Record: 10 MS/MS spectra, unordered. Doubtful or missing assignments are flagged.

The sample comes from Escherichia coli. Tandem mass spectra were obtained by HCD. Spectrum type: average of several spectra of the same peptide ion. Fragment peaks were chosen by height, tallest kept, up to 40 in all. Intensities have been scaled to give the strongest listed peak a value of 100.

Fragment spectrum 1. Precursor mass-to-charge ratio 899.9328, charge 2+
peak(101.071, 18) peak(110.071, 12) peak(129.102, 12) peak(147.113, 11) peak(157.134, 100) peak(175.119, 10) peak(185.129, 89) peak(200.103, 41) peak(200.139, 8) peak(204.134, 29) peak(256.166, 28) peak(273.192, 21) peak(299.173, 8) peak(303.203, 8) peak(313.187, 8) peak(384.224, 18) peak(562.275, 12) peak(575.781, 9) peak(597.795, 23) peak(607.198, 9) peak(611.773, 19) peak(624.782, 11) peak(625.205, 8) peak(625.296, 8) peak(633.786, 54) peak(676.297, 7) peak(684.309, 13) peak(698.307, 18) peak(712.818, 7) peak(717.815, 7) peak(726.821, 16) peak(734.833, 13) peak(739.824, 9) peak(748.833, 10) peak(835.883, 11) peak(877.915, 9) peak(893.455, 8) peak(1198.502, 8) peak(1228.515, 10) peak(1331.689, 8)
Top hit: AIAQVGTISANSDETVGK with a potassium ion in place of a proton (+37.956 Da) (unlocalised)
Match confidence: strong
Species: Escherichia coli
Fragment annotation: Q immonium (101.071); y1-H2O+ (129.102); y1+ (147.113); a2+ (157.134); b2+ (185.129); y2+ (204.134); b3+ (256.166); int AQV (299.173); y3+ (303.203); int IAQ (313.187); b4+ (384.224)

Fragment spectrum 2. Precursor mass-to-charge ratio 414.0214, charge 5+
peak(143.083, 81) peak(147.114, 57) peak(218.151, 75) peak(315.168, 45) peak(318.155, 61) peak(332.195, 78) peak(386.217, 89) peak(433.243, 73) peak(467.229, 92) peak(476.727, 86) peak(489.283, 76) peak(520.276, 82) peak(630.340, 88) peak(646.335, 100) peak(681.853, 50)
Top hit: AAGDEKHVAKHFAALSTNAK
Match confidence: strong
Modifications: none
Species: Escherichia coli
Fragment annotation: b2+ (143.083); y1+ (147.114); y2+ (218.151); y3-NH3+ (315.168); y3+ (332.195); y4+ (433.243); y5+ (520.276); b12++ (646.335); b13++ (681.853)

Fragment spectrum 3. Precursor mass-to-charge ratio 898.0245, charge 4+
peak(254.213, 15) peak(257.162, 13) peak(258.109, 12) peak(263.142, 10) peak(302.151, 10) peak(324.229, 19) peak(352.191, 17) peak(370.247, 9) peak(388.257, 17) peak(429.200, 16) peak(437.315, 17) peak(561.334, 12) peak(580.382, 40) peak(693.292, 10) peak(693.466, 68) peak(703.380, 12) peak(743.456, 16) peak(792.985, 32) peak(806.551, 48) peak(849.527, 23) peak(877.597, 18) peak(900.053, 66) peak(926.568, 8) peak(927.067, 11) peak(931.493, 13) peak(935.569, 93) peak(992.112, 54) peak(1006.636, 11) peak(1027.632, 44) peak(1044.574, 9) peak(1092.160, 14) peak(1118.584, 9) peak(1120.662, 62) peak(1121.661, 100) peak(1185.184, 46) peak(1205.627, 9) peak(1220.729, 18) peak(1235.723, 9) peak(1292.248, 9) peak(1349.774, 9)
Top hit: AGKPLLIIAEDVEGEALATLVVNTMRGIVKVAAVK
Match confidence: very strong
Modifications: none
Species: Escherichia coli
Fragment annotation: b3+ (257.162); int GEA (258.109); int PLL (324.229); y4-H2O+ (370.247); y4+ (388.257); int IAED (429.200); int PLLI (437.315); b11++ (561.334); b6+ (580.382); b7+ (693.466); y14++ (743.456); y15++ (792.985); b8+ (806.551); y16++ (849.527); b9+ (877.597); y17++ (900.053); y18-H2O++ (926.568); y18-NH3++ (927.067); y18++ (935.569); y19++ (992.112); b10+ (1006.636); y20++ (1027.632); y21++ (1092.160); y22++ (1120.662); b11+ (1121.661); y23++ (1185.184); b12+ (1220.729); y25++ (1292.248); b13+ (1349.774)

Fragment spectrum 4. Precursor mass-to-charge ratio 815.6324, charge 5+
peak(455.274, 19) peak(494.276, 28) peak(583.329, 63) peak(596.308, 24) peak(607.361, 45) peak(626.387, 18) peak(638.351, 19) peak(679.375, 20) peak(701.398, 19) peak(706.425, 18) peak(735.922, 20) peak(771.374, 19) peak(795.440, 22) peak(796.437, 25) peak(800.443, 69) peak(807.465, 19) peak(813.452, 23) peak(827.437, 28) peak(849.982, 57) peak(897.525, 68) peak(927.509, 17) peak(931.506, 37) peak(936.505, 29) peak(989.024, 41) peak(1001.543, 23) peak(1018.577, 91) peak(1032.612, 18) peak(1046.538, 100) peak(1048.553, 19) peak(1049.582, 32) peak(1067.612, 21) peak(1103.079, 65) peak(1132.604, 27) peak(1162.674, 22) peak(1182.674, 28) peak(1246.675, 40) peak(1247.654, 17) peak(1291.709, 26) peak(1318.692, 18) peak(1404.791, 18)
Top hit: AGNTGLVTVLAGQMPADYQTIASAIISLANNPNTVLTFAR
Match confidence: weak
Fragment annotation: y4+ (494.276); b7-NH3+ (596.308); y5+ (607.361); y6+ (706.425); b9-H2O+ (795.440); b9-NH3+ (796.437); y7+ (807.465); b9+ (813.452); y9-NH3+ (1001.543); y9+ (1018.577); y10+ (1132.604); b13+ (1182.674); y11+ (1246.675)

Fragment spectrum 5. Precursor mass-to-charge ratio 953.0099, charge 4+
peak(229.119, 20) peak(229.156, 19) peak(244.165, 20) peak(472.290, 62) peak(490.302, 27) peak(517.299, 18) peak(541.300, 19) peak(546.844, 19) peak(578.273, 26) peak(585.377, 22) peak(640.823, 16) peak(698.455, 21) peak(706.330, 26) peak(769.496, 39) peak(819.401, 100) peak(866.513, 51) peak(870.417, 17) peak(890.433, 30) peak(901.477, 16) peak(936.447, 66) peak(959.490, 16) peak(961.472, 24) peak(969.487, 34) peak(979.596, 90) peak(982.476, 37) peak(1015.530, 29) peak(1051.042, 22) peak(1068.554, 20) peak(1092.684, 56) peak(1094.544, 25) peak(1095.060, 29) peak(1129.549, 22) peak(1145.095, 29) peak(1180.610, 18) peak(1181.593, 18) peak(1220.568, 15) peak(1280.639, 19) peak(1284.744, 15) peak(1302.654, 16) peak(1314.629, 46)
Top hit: ALLRDSPILILDEATSALDTESERAIQAALDELQK
Match confidence: strong
Modifications: none
Species: Escherichia coli
Fragment annotation: b9++ (490.302); y4+ (517.299); b10++ (546.844); b8+ (866.513); y16++ (901.477); b9+ (979.596); y9+ (1015.530); y19++ (1051.042); b10+ (1092.684); y20++ (1094.544); y20++ M+1 (1095.060); y21++ (1145.095); y22++ (1180.610); y24++ (1302.654)

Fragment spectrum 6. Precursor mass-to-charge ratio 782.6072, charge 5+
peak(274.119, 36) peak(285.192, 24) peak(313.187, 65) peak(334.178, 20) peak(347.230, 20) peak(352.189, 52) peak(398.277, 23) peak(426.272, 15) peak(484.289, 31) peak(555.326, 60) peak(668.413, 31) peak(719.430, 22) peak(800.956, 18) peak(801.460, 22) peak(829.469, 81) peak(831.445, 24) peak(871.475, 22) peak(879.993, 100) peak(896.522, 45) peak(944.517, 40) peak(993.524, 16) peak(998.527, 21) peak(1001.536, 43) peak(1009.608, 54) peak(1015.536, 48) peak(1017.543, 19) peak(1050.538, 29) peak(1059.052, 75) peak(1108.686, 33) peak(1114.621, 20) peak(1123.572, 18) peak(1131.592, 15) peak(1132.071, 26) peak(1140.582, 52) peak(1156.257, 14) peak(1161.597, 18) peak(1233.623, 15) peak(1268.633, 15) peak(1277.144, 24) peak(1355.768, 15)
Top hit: AGIALN(+0.98)DNFVKLVSWYDNETGYSNKVLDLIAHISK
Match confidence: weak
Other candidates: AGIALNDN(+0.98)FVKLVSWYDNETGYSNKVLDLIAHISK (weak)
Too few site-determining ions to place the modification firmly.
Species: Escherichia coli
Fragment annotation for the leading candidate: int SW (274.119); a4+ (285.192); b4+ (313.187); y3+ (347.230); a5+ (398.277); b5+ (426.272); y4+ (484.289); y5+ (555.326); y6+ (668.413); y13++ (719.430); y14++ (800.956); y14++ M+1 (801.460); y15++ (829.469); y16-NH3++ (871.475); y16++ (879.993); y8+ (896.522); y17++ (944.517); y18++ (1001.536); y9+ (1009.608); y19-NH3++ (1050.538); y19++ (1059.052); y29+++ (1123.572); y20-NH3++ (1132.071); y20++ (1140.582); y21++ (1233.623); y22-NH3++ (1268.633); y22++ (1277.144)

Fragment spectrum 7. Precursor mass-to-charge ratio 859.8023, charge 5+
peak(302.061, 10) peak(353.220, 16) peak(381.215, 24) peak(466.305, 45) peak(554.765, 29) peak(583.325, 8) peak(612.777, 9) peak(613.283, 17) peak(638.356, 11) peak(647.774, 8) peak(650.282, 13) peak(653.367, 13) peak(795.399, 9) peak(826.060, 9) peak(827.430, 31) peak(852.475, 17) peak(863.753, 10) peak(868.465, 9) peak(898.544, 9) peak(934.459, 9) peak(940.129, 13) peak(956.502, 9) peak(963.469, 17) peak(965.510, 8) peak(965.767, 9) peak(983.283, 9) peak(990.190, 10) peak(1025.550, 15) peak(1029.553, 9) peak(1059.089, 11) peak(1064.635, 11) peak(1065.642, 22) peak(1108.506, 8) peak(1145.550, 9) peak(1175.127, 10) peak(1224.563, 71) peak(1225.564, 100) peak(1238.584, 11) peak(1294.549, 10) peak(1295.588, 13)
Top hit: ANSGHPGAPMGMADIAEVLWNDFLKHNPTDPTWYDRDR
Match confidence: weak
Fragment annotation: y8++ (554.765); b14++ (647.774); y19+++ (826.060); y20+++ (863.753); y23+++ (963.469); y18++ (1145.550); y19++ (1238.584); b14+ (1294.549)

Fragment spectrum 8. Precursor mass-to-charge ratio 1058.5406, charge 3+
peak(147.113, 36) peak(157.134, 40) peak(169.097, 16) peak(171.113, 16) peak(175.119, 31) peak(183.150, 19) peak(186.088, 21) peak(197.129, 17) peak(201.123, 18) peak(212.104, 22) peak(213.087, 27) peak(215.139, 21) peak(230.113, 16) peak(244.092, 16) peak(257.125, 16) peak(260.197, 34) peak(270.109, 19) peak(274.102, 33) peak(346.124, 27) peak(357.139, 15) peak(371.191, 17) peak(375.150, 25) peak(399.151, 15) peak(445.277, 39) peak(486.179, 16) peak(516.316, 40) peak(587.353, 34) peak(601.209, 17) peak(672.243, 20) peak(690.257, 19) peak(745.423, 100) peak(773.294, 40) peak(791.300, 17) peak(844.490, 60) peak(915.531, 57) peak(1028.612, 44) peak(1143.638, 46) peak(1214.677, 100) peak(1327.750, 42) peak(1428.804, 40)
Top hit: AGYTAVISHRSGETEDATIADLAVGTAAGQIK
Match confidence: strong
Modifications: none
Species: Escherichia coli
Fragment annotation: y1+ (147.113); int AV (171.113); int GQ (186.088); int TI-H2O (197.129); int IS (201.123); int GTA-H2O (212.104); int TI (215.139); int GTA (230.113); int AGQ (257.125); y2+ (260.197); int SGE (274.102); int TED (346.124); int ADLA (371.191); int SGET (375.150); y4+ (445.277); y5+ (516.316); y6+ (587.353); y8+ (745.423); y9+ (844.490); y10+ (915.531); y11+ (1028.612); y12+ (1143.638); y13+ (1214.677); y14+ (1327.750); y15+ (1428.804)

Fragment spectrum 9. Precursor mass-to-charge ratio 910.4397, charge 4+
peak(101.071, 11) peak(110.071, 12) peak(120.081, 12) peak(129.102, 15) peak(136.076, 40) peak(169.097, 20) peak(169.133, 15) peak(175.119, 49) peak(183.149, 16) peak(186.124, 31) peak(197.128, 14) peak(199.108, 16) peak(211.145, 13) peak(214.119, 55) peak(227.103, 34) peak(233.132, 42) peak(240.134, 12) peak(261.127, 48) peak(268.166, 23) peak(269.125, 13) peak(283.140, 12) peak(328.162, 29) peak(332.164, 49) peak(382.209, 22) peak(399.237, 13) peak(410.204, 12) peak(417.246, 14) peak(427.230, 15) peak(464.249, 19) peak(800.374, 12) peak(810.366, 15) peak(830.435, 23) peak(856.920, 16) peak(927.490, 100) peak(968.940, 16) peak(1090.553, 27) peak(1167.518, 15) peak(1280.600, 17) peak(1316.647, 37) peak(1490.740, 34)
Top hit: AILVDFWAEWC(+57.02)GPC(+57.02)KMIAPILDEIADEYQGK
Match confidence: weak
Fragment annotation: Q immonium (101.071); F immonium (120.081); y1-H2O+ (129.102); Y immonium (136.076); y2-H2O+ (186.124); y7+ (810.366); y10+ (1167.518); y11+ (1280.600); y13+ (1490.740)

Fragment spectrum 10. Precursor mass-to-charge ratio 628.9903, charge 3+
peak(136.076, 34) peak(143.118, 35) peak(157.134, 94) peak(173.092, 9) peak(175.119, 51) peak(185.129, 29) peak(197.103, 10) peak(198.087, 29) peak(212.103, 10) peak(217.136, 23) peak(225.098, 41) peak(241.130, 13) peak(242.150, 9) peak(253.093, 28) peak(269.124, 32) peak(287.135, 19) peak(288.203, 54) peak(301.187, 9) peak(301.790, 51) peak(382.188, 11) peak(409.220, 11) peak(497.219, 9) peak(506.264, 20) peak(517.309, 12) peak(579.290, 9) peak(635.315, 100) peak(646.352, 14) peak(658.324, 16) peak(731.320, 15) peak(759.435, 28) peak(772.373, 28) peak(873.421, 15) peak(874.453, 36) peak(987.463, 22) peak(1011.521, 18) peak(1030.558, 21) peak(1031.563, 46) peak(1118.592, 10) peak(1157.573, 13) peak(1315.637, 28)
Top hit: ALGGTAVGTGLNTHPEYAR
Match confidence: very strong
Modifications: none
Species: Escherichia coli
Fragment annotation: Y immonium (136.076); a2+ (157.134); int TA (173.092); y1+ (175.119); b2+ (185.129); b3+ (242.150); int GGTA (287.135); y3+ (409.220); y10++ (579.290); y5+ (635.315); y12++ (658.324); y6+ (772.373); y7+ (873.421); y8+ (987.463); y10+ (1157.573); y12+ (1315.637)